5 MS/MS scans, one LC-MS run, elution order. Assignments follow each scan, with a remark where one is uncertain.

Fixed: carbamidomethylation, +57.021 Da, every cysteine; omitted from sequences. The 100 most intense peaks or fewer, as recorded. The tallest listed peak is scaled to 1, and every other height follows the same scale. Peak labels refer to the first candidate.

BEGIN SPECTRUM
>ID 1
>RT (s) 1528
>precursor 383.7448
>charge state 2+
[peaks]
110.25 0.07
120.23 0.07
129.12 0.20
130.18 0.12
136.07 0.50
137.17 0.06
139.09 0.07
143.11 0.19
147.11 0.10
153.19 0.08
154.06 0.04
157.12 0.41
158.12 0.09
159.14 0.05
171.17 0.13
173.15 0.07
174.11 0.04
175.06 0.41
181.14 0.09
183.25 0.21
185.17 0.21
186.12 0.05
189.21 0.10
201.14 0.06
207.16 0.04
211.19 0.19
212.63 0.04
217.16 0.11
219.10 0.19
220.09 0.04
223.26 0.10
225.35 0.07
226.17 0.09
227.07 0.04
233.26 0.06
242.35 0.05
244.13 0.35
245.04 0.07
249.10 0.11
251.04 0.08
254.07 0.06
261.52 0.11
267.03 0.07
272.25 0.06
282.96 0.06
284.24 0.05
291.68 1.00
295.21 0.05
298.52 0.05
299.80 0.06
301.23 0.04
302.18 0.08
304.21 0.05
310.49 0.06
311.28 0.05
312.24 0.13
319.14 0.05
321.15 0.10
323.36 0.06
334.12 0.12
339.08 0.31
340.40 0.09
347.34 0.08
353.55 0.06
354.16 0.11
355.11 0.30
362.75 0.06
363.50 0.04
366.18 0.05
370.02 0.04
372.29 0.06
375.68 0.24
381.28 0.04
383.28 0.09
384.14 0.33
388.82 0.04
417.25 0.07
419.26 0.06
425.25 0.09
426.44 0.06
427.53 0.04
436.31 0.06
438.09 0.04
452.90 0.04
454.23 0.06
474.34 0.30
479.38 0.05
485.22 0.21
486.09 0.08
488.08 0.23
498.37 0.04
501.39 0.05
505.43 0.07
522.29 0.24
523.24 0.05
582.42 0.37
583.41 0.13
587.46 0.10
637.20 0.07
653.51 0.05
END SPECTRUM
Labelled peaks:
| m/z | ion |
|---|---|
| 147.11 | y1 |
| 244.13 | y2 |
| 372.29 | y3 |
| 485.22 | y4 |
| 582.42 | y5 |
| 291.68 | y5^2 |
| 185.17 | b2 |
| 129.12 | y1-H2O |
| 226.17 | y2-H2O |
| 354.16 | y3-H2O |
| 157.12 | a2 |
| 486.09 | y4 M+1 |
| 583.41 | y5 M+1 |
ID: LAPLQPK [probable, 95%]
Bond coverage: 5 of 6 | Protein match: Methylenetetrahydrofolate reductase (Mchl_1881, B7KV73)

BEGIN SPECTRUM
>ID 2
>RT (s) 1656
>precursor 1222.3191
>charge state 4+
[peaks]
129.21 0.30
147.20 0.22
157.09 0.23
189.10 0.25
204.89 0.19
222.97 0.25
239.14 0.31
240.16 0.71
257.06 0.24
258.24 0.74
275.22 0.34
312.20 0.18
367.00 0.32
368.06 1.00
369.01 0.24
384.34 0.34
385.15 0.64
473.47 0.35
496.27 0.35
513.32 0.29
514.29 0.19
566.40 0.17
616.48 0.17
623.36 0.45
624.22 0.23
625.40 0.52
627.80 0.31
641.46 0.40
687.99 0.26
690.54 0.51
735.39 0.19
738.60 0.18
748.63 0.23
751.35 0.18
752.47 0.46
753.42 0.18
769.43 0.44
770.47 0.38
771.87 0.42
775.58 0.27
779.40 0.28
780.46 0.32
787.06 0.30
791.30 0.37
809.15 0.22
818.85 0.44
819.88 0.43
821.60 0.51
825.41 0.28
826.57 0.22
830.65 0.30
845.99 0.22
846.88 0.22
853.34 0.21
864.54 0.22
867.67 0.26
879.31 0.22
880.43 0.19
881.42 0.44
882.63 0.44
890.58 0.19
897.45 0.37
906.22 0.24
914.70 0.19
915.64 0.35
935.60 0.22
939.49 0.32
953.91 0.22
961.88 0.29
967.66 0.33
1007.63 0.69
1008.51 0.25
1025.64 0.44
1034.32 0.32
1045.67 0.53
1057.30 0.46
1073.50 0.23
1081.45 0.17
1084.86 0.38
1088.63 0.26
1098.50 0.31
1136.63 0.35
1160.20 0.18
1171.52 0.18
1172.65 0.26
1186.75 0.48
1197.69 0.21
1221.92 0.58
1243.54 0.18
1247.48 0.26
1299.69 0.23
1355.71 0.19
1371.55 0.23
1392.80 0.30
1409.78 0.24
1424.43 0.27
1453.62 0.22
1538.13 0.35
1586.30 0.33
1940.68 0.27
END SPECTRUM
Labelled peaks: -
ID: no confident match

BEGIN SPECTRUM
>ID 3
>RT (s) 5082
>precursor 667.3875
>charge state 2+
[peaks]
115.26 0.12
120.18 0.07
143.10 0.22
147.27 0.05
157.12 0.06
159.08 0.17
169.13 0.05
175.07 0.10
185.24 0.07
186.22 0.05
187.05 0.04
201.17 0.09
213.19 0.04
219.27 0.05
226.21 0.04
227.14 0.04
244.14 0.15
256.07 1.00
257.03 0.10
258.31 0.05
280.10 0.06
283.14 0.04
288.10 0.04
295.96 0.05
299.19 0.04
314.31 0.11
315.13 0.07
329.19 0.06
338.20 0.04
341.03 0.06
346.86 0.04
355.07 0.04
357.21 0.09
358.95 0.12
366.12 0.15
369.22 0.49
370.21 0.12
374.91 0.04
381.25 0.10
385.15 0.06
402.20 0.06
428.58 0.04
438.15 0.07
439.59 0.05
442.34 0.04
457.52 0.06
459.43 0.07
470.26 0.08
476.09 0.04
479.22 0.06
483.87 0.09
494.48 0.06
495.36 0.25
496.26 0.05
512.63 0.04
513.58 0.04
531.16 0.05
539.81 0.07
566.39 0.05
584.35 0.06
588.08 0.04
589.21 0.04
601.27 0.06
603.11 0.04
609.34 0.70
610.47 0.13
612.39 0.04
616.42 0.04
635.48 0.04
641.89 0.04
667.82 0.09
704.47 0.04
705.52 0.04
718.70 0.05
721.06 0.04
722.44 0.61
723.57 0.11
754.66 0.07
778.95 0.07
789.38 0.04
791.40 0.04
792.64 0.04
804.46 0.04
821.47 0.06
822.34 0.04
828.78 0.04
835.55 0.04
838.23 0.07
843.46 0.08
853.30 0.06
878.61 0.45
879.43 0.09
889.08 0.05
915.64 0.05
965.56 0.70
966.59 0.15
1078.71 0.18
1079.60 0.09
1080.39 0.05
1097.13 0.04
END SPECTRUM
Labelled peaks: -
ID: unknown

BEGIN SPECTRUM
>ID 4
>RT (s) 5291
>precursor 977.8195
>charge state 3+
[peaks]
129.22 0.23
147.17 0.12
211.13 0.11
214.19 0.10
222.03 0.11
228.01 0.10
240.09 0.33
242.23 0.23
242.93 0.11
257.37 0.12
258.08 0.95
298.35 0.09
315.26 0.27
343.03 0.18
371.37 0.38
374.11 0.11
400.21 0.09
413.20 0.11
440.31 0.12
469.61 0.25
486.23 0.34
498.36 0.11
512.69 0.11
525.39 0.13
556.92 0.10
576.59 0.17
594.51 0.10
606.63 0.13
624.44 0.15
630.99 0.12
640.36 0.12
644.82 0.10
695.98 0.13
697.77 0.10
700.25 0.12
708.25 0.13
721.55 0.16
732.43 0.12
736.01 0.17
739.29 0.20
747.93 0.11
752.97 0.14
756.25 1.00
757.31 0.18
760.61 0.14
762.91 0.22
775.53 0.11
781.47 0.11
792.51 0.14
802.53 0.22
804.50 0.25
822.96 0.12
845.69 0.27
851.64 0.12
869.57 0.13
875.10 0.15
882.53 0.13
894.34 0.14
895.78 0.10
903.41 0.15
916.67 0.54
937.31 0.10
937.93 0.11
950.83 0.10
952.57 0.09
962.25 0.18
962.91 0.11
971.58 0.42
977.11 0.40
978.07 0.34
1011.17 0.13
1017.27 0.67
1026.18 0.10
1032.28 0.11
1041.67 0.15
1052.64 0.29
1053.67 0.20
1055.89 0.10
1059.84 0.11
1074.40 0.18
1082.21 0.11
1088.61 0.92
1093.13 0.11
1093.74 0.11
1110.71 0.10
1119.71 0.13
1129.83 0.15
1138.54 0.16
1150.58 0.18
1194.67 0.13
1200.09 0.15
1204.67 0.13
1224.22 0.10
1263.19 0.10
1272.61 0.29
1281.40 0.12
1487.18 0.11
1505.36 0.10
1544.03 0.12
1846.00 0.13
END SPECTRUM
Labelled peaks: -
ID: none found

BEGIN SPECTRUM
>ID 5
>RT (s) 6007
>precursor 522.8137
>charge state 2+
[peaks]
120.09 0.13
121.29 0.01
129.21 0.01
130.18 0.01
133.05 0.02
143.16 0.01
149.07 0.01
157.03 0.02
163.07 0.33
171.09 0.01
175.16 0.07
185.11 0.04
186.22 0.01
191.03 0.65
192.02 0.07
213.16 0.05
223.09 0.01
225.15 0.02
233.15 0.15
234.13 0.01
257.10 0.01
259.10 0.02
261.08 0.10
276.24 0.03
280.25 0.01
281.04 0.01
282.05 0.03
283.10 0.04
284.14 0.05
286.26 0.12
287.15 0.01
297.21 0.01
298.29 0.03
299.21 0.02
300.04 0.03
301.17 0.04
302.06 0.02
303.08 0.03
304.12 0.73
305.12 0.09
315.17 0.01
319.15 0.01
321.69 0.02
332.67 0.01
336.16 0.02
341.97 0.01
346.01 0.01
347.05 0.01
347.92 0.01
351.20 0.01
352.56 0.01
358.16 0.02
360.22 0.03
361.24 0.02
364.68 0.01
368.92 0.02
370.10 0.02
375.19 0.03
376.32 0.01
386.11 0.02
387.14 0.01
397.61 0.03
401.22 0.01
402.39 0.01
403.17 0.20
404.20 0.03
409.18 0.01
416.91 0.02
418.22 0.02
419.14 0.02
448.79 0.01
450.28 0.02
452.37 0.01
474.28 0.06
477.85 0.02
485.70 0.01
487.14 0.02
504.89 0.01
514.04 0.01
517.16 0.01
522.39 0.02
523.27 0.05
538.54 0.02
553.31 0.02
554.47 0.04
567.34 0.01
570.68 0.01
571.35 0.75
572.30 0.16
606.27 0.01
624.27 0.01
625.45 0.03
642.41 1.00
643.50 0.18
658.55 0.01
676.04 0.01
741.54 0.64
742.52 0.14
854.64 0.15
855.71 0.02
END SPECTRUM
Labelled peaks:
| m/z | ion |
|---|---|
| 175.16 | y1 |
| 304.12 | y2 |
| 403.17 | y3 |
| 213.16 | b2 |
| 642.41 | b6 |
| 741.54 | b7 |
| 157.03 | y1-H2O |
| 286.26 | y2-H2O |
| 625.45 | b6-NH3 |
| 185.11 | a2 |
| 404.20 | y3 M+1 |
| 643.50 | b6 M+1 |
| 742.52 | b7 M+1 |
ID: LVSSRVVER [outside chance, 25%]

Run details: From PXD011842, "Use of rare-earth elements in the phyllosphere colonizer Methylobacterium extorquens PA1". The sample comes from Methylorubrum extorquens PA1. The sample: strain: PA1; material: bacterial cells. Protein digestion was performed with trypsin. Acquisition details: instrument Orbitrap Fusion, fragmentation HCD. Fragment m/z values are accurate only to about 0.5.